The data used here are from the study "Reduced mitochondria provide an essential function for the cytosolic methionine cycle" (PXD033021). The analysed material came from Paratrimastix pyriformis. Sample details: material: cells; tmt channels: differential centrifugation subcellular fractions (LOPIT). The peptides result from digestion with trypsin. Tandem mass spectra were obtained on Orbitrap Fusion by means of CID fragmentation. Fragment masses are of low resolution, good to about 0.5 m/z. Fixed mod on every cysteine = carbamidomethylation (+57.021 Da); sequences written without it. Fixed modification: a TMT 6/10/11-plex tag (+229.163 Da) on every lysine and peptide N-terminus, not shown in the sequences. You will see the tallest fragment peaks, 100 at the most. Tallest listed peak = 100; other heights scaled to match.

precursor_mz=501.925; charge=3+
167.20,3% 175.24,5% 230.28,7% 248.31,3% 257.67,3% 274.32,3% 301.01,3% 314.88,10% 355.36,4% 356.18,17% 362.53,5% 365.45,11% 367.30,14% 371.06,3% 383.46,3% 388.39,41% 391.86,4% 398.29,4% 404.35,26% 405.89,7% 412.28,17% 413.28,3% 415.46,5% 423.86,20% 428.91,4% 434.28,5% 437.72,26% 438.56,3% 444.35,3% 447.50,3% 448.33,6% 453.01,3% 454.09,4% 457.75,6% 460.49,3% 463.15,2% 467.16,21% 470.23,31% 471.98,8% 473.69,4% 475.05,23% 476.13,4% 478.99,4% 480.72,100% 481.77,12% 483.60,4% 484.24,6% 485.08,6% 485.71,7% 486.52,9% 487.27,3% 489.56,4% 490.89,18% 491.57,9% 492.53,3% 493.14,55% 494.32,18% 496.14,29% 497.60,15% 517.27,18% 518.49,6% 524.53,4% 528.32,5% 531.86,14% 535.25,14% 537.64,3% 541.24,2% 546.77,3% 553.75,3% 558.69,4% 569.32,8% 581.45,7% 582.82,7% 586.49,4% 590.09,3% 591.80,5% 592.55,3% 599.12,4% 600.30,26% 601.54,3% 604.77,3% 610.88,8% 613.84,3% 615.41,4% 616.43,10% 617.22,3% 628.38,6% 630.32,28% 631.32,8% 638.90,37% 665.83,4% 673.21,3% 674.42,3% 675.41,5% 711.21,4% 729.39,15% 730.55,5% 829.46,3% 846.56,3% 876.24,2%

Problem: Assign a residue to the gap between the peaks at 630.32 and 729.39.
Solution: The gap comes to 99.07. The residue that fits is valine (V), residue mass 99.07.

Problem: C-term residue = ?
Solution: R, that is, arginine.

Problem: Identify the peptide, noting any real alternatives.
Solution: HM[Oxidation]NM[Oxidation]VLENVR (confident, 99%)

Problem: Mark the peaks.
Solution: 314.88 is b3(2+), 356.18 is y6-H2O(2+), 365.45 is y6(2+), 367.30 is b1, 388.39 is b4(2+) or y3, 437.72 is b5(2+), 517.27 is y4, 569.32 is y9(2+), 600.30 is a3, 628.38 is b3, 630.32 is y5, 631.32 is y5+i, 729.39 is y6, 730.55 is y6+i

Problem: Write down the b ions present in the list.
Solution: b1, b3 and b5.